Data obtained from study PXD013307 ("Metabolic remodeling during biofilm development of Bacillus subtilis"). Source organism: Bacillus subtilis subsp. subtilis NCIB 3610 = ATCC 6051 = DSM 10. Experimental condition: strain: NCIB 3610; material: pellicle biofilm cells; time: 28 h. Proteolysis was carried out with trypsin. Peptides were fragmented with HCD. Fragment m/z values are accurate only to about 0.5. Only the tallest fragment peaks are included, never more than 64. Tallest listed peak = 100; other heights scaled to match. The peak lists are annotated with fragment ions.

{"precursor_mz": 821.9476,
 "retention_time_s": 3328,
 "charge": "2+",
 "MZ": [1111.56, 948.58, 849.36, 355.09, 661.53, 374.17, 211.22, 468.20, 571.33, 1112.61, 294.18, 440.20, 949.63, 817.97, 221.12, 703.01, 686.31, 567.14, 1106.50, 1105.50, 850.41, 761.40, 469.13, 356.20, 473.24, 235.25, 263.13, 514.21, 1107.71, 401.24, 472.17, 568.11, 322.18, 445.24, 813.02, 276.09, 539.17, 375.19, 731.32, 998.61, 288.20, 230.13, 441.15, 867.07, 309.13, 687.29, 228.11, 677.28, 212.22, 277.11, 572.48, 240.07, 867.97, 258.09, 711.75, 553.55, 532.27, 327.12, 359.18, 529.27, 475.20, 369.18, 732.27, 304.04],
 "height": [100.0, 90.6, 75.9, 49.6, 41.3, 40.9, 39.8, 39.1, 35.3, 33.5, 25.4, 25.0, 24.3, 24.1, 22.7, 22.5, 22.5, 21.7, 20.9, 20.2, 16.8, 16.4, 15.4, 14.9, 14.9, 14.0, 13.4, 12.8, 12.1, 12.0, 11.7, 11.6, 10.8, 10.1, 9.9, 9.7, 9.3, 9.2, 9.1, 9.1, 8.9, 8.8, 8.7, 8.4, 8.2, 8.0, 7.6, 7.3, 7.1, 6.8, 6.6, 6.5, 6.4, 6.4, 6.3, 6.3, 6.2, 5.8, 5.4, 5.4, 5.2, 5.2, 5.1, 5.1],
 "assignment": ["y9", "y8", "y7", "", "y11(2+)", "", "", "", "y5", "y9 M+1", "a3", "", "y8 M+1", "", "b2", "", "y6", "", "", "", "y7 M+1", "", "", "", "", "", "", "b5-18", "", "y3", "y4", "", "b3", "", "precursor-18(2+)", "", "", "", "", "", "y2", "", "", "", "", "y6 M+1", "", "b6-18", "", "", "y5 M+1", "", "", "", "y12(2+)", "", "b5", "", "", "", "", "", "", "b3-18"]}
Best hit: YGTPLYVYDVALIR (99%)
PTMs: none; Formula: C79H119N17O21; Share of listed intensity explained: 50%; Backbone bonds with an ion: 10 of 13; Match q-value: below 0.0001; Organism: Bacillus subtilis